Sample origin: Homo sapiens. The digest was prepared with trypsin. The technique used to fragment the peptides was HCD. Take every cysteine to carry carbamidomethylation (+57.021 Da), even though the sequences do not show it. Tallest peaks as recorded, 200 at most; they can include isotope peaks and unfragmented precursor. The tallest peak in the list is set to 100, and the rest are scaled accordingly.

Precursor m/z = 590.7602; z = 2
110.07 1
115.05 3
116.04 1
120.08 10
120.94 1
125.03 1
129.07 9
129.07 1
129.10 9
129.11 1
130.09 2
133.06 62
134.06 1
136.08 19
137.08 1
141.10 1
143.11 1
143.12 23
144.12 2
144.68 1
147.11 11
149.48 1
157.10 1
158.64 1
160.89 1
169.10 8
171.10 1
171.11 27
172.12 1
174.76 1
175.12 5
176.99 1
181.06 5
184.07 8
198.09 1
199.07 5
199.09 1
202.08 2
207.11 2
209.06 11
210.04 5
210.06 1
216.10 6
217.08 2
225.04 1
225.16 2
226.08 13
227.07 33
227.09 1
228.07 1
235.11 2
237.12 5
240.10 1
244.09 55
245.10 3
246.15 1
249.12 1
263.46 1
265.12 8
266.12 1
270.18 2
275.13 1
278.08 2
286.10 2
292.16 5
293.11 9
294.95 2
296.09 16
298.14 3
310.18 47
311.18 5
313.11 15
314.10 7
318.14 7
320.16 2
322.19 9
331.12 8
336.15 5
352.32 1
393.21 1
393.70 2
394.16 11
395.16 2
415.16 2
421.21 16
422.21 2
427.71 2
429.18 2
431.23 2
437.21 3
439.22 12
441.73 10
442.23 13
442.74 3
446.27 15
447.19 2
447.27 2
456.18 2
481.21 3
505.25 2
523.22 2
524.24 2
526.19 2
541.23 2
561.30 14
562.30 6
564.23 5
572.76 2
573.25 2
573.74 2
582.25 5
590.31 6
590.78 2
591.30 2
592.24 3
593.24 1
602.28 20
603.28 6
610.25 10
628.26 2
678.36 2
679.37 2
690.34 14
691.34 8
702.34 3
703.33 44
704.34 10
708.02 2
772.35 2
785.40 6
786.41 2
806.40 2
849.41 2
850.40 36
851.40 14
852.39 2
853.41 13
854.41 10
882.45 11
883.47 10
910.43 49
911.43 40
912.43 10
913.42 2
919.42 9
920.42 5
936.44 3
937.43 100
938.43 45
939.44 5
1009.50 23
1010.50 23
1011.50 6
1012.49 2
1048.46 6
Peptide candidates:
1. DQSFTYQ(+0.98)YK 99%
Modifications: deamidation on Q7
Elemental formula: C54H73N11O19
Error: -2.2 ppm
Matched intensity: 51%
Order not fixed by the main ion series: D1-Q2
Peak assignments: imm F 120.08; y1-H2O 129.10; y1-NH3 130.09; imm Y 136.08; imm Y 13C 137.08; y1 147.11; internal SF-CO 207.11; a2 216.10; b2-H2O 226.08; b2-NH3 227.07; b2-H2O 13C 227.09; b2-NH3 13C 228.07; internal SF 235.11; internal TY-CO 237.12; b2 244.09; b2 13C 245.10; internal FT 249.12; internal TY 265.12; internal TY 13C 266.12; y2-H2O 292.16; internal YQ(+0.98) 293.11; y2 310.18; y2 13C 311.18; b3-H2O 313.11; b3-NH3 314.10; internal SFT-H2O 318.14; b3 331.12; internal SFT 336.15; internal TYQ(+0.98) 394.16; y3-H2O 421.21; y3-H2O 13C 422.21; y3 439.22; internal YQ(+0.98)Y 456.18; y8-H2O 2+ 524.24; internal FTYQ(+0.98) 541.23; precursor-NH3 2+ 582.25; y4 602.28; y4 13C 603.28; y5 703.33; y5 13C 704.34; y6 850.40; y6 13C 851.40; y7-H2O 919.42; y7-H2O 13C 920.42; y7 937.43; y7 13C 938.43; y7 13C2 939.44; y8-NH3 1048.46